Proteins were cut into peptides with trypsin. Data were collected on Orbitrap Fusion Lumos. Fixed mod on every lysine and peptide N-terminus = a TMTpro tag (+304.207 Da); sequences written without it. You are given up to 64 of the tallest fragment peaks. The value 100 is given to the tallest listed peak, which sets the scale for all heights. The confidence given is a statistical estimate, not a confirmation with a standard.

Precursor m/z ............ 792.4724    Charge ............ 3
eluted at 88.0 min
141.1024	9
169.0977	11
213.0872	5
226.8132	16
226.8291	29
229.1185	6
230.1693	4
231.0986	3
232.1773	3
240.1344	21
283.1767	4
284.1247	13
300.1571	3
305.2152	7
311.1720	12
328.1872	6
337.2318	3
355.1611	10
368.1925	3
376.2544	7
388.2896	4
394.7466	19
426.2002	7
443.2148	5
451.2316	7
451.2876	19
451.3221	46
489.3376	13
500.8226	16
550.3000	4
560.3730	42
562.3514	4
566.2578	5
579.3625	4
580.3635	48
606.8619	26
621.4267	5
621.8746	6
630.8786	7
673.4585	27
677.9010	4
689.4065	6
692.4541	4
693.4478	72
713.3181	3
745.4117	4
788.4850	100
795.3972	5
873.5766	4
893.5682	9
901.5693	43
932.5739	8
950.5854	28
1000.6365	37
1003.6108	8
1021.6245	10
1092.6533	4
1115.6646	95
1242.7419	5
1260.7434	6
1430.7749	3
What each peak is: 451.3221 y1 +K | 580.3635 y2 +E | 693.4478 y3 +I | 893.5682 y5 +TV | 950.5854 y6 +G | 1021.6245 y7 +A | 1092.6533 y8 +A | 1260.7434 y10 +PA | 630.8786 y10++ | 376.2544 b1 +A | 489.3376 b2 +L | 560.3730 b3 +A | 673.4585 b4 +I | 788.4850 b5 +N(+0.98) | 901.5693 b6 +L | 1000.6365 b7 +V | 1115.6646 b8 +D | 562.3514 y2-H2O | 932.5739 y6-H2O | 1003.6108 y7-H2O | 1242.7419 y10-H2O | 621.8746 y10-H2O++ | 873.5766 a6 | 141.1024 int. PA-CO | 169.0977 int. PA | 213.0872 int. DP | 229.1185 int. IN(+0.98) | 240.1344 int. PAA | 284.1247 int. DPA | 300.1571 int. AIN(+0.98) | 311.1720 int. PAAA | 328.1872 int. N(+0.98)LV | 355.1611 int. DPAA | 368.1925 int. PAAAG | 443.2148 int. N(+0.98)LVD | 305.2152 tag ion
Assignment: ALAIN(+0.98)LVDPAAAGTVIEK
Match confidence: almost certain, 99%
Modifications: deamidation on N5 | Precursor mass error: -0.6 ppm | Matched intensity: 78% | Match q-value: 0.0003 | Order not fixed by the main ion series: P9-A10, T14-V15